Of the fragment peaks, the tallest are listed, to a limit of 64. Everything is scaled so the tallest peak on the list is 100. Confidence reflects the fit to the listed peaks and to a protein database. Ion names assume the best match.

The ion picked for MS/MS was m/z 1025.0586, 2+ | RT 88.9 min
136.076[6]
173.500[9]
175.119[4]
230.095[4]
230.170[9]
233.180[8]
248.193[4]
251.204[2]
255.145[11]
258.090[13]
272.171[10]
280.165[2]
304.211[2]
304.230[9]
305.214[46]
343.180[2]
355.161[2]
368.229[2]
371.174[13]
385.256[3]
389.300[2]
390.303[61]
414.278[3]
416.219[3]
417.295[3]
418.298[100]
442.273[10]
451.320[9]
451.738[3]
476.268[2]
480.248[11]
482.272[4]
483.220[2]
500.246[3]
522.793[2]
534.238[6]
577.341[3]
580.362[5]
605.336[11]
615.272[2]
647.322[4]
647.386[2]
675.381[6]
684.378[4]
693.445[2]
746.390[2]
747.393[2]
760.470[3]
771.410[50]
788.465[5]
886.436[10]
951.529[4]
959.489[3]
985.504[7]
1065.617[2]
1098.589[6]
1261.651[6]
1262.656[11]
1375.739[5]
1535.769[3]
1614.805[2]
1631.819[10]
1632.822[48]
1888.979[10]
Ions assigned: b1 at 418.30; a1 at 390.30; y8 at 771.41; tag ion at 305.21; internal-PC(cam) at 258.09; internal-PC(cam)I at 371.17; y2-NH3 at 255.15; y2 at 272.17; y9 at 886.44; y15 at 1631.82; y10 at 985.50; y12 at 1261.65; y11 at 1098.59; b3 at 675.38; imm(Y) at 136.08; internal-PC(cam)IY at 534.24; b4 at 788.47; internal-PC(cam)-CO at 230.10; internal-PC(cam)IYL at 647.32; b5 at 951.53; y1 at 175.12; y7 at 684.38; y4-NH3 at 482.27; a4 at 760.47; y3 at 385.26; y3-NH3 at 368.23; y15-NH3 at 1614.81; a3 at 647.39; internal-PC(cam)IYLV at 746.39
Interpretation: (tmtpro)-LPC(cam)IYLVDSGGANLPR (firm, 99%)
Precursor mass error: -1.1 ppm
Intensity explained: 66%
Bond coverage: 11 of 15
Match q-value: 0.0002
Source protein: Methylcrotonoyl-CoA carboxylase beta chain, mitochondrial (Mccc2, Q5XIT9)
Location: 165-180
Organism: Rattus norvegicus
Observed mass: 2048.103 Da
Order taken from the database: P2-C3, G10-N13

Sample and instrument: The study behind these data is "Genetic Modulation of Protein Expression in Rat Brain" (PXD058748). Sample from Rattus norvegicus. Experimental condition: material: whole brain. Digested with trypsin. MS instrument: Orbitrap Fusion | fragmentation: HCD.